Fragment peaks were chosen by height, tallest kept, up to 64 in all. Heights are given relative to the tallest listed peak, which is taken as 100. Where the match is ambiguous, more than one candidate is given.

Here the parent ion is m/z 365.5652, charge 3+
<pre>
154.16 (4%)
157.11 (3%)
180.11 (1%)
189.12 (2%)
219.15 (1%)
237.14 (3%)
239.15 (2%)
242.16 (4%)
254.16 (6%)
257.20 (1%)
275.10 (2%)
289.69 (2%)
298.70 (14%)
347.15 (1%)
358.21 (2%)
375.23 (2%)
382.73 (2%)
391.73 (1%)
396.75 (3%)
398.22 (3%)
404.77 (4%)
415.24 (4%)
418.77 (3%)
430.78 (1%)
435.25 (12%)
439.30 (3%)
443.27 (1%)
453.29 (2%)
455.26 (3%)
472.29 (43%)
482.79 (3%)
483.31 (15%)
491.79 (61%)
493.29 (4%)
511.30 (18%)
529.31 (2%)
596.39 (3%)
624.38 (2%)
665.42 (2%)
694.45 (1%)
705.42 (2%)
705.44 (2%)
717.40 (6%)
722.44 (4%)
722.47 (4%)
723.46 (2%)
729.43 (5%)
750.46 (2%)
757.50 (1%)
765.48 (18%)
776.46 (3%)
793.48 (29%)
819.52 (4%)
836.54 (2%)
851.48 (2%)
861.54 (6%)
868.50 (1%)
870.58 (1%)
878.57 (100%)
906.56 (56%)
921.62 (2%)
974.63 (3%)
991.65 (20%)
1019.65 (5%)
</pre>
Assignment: RPAALRGALLG [0.99]
Molecular formula: C48H87N17O12
Error: +1.6 ppm
Cleavages seen: 6 of 10
Organism: Homo sapiens
Observed mass: 1093.674 Da
Stretches of unproven order: R1-P2, A3-R6
Identified fragments: 189.12 is y2; 237.14 is b2-NH3; 254.16 is b2; 665.42 is b6; 694.45 is a7; 705.42 is b7-NH3; 722.44 is b7; 765.48 is a8; 776.46 is b8-NH3; 793.48 is b8; 878.57 is a9; 906.56 is b9; 991.65 is a10; 1019.65 is b10
Further peaks fit a co-eluting peptide: LPRGSIPRSL, charge 3, m/z 365.89; its peaks: 375.23 is y3; 472.29 is y4; 511.30 is b5; 624.38 is b6; 729.43 is y7

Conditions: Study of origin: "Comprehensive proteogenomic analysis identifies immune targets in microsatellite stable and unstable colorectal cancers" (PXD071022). The analysed material came from Homo sapiens. Sample details: material: primary tumor tissue (colon); clinical group: colorectal adenocarcinoma; extract: HLA class I peptides (W6/32 immunoprecipitation). The analysis was done without digesting the sample with a protease. What were the spectra measured on? Orbitrap Ascend.